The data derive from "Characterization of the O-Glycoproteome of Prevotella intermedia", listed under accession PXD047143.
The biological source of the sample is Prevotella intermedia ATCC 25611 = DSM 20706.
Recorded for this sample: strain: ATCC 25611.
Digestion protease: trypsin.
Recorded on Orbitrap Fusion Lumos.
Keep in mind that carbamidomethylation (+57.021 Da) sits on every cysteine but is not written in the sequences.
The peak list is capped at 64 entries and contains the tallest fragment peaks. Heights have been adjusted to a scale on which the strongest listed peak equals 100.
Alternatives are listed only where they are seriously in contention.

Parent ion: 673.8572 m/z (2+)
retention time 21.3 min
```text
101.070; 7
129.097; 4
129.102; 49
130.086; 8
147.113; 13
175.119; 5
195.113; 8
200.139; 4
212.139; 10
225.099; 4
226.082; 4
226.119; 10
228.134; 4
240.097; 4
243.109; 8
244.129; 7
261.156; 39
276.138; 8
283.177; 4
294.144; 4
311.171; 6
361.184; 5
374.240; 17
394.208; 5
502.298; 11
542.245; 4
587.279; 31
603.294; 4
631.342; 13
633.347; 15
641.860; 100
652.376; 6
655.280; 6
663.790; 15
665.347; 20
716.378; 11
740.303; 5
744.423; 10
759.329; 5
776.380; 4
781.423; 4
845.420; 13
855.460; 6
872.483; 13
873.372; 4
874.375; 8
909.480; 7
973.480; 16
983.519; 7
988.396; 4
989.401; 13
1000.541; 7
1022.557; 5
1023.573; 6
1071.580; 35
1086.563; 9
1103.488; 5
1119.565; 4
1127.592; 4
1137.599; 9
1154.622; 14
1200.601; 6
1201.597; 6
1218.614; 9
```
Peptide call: KM[Oxidation]AQQIEQLNK (very strong, 99%)
Chemical formula: C56H99N17O19S
Precursor error: -1.9 ppm
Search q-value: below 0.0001
Residues whose order the peaks leave open: none
Fragment annotation: 641.860 p-CH4SO^2, 129.102 y1-H2O, 261.156 y2, 1071.580 y9, 665.347 p-NH3^2, 374.240 y3, 973.480 b8, 1154.622 y10-CH4SO, 872.483 y7, 147.113 y1, 845.420 b7, 631.342 y5, 502.298 y4, 716.378 b6, 744.423 y6, 212.139 b2-CH4SO, 1218.614 y10, 1086.563 b9, 276.138 b2, 130.086 y1-NH3, 909.480 b8-CH4SO, 244.129 y2-NH3, 983.519 y8-NH3, 1000.541 y8, 101.070 imm(Q), 652.376 b6-CH4SO, 1201.597 y10-NH3, 1200.601 b10, 855.460 y7-NH3, 1022.557 b9-CH4SO, 228.134 internal LN, 781.423 b7-CH4SO, 200.139 internal LN-CO, 603.294 b5, 283.177 b3-CH4SO
Likely interfering peptide: QNIDNGDPEGER [z=2] - 175.119 y1, 243.109 b2, 361.184 y3, 587.279 y5, 759.329 y7, 873.372 y8, 988.396 y9